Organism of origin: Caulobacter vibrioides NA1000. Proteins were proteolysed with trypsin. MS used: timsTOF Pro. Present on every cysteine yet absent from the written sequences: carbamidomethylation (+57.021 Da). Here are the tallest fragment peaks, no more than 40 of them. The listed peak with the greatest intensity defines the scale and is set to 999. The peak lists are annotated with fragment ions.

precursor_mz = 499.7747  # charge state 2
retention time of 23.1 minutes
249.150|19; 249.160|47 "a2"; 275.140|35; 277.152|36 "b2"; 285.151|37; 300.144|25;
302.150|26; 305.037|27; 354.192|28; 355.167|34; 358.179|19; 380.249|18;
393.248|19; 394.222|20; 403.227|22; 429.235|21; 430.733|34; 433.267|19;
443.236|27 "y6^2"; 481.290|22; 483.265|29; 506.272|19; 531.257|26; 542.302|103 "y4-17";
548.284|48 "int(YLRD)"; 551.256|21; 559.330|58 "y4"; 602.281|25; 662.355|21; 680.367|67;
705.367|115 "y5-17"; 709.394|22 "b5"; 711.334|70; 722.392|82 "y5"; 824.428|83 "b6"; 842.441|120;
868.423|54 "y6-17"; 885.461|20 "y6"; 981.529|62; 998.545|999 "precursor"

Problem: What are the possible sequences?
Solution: LYYLRDR - 0.99

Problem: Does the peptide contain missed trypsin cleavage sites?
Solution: Missed cleavage count: 1; located after R5.

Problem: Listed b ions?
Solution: b2, b5 and b6.